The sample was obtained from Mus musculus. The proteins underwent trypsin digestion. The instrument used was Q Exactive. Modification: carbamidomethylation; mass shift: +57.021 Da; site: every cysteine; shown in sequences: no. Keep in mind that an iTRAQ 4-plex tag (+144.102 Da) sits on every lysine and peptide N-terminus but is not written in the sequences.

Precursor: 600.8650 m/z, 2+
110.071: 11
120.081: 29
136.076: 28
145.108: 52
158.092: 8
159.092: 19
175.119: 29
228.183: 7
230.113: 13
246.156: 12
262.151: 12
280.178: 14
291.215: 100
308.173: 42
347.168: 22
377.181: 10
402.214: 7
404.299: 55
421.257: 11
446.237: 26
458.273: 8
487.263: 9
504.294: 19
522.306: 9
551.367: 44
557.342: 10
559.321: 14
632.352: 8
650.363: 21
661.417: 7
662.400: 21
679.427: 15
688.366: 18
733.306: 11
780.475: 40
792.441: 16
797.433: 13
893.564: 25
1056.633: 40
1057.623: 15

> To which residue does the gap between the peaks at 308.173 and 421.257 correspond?
Spacing 113.084 -> leucine or isoleucine (L/I), residue mass 113.084.

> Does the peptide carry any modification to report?
No, none.

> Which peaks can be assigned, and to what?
{"291.215": "y1", "404.299": "y2", "551.367": "y3", "679.427": "y4", "780.475": "y5", "893.564": "y6", "308.173": "b1", "421.257": "b2", "522.306": "b3", "650.363": "b4", "797.433": "b5", "661.417": "y4-H2O", "662.400": "y4-NH3", "504.294": "b3-H2O", "632.352": "b4-H2O", "280.178": "a1", "230.113": "int TQ", "377.181": "int TQF", "120.081": "immonium F", "136.076": "immonium Y", "145.108": "whole tag"}

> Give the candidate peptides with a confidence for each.
YLTQFIK [99%]